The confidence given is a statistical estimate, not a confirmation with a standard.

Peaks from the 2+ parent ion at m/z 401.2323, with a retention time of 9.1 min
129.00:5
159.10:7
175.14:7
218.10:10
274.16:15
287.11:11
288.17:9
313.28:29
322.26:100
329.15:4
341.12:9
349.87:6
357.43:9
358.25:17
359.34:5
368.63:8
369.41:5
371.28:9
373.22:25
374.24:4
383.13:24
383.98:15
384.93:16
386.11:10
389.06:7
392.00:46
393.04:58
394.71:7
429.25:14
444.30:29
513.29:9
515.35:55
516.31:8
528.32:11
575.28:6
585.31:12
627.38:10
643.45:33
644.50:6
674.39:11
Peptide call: SAQAAVVR, probability 0.99
Modified residues: none
Formula: C33H60N12O11
Theoretical neutral mass: 800.4505 Da
Precursor error: -0.5 ppm
Share of listed intensity explained: 61%
Observed mass: 800.450 Da
Order not shown by the fragments: S1-A2
Peaks accounted for: 159.10 b2 | 175.14 y1 | 274.16 y2 | 287.11 b3 | 322.26 y6++ | 341.12 b4-NH3 | 358.25 b4 | 359.34 b4 isotope | 373.22 y3 | 374.24 y3 isotope | 392.00 parent-H2O++ | 429.25 b5 | 444.30 y4 | 515.35 y5 | 516.31 y5 isotope | 528.32 b6 | 627.38 b7 | 643.45 y6 | 644.50 y6 isotope

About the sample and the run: The proteins were cleaved with trypsin. Note that the data were acquired on LTQ Orbitrap Velos with CID fragmentation. Fragments were measured at unit resolution, so match them within 0.5 m/z.